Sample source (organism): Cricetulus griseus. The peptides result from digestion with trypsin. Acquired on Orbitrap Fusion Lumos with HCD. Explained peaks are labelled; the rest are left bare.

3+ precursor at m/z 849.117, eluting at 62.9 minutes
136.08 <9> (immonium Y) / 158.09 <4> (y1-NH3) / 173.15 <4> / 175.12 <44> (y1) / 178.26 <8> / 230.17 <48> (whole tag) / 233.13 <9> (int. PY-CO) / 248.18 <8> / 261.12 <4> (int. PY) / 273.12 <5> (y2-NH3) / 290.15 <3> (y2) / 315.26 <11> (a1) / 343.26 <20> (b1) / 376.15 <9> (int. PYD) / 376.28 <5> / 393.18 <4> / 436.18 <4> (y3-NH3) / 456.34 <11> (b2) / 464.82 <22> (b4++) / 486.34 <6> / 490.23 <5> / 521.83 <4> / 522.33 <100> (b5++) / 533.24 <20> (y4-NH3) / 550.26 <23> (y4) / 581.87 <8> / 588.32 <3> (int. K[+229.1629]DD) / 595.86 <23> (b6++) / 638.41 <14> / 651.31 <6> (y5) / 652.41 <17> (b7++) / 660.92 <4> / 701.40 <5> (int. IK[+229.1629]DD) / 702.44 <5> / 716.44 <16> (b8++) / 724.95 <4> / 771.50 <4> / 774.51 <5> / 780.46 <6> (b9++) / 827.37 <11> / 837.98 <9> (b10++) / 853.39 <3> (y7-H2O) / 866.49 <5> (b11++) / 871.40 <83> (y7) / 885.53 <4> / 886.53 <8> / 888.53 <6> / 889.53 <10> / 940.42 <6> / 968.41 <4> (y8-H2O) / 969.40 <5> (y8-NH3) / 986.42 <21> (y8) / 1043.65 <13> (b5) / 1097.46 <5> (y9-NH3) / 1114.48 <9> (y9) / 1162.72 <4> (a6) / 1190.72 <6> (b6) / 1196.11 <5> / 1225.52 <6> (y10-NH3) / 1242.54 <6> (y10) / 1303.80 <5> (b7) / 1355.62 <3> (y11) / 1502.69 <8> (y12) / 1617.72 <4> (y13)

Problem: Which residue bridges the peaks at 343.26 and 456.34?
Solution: A difference of 113.08 is observed; it matches leucine or isoleucine (L/I), residue mass 113.08.

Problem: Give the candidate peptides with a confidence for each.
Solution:
* [+229.1629]-LIK[+229.1629]DDFLQQN[+0.9840]GYTPYDR [confident, 99%]

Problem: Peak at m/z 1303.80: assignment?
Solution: m/z 1303.80 is assigned as b7, that is, the first 7 residues (LIKDDFL), charge 1+.

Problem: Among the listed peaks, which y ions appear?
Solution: y1, y2, y4, y5, y7, y8, y9, y10, y11, y12 and y13.